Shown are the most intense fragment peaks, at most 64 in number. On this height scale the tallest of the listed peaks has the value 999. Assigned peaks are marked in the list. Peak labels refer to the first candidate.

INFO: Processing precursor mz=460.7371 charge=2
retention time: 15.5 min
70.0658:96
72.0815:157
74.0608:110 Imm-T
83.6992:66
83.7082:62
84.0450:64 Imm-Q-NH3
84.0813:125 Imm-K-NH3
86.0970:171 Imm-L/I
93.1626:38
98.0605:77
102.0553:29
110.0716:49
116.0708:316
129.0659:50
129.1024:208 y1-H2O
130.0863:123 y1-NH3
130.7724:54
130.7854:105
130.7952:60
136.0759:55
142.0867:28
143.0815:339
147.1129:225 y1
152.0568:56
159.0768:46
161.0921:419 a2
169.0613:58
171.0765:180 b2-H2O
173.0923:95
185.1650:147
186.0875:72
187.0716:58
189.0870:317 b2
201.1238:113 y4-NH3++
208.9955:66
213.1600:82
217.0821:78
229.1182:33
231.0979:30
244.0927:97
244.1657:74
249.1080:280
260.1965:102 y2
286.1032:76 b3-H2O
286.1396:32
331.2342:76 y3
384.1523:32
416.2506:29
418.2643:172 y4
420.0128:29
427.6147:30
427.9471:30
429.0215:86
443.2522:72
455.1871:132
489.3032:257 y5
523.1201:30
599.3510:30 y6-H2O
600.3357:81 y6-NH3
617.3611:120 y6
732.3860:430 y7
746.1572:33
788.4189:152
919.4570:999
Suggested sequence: STDQASAIK [0.99]
Modifications: none
Elemental formula: C37H65N11O16
Monoisotopic mass: 919.4611 Da
Mass error: -1.5 ppm
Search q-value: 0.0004
Order not shown by the fragments: S1-T2

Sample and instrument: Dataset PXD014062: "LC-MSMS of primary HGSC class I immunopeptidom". Biological source: Homo sapiens. Experimental condition: material: ovarian tumor tissue; clinical group: high-grade serous ovarian carcinoma; extract: MHC class I immunoprecipitated peptides (W6/32). No digest: the peptides were measured without adding a protease. The instrument used was Q Exactive HF.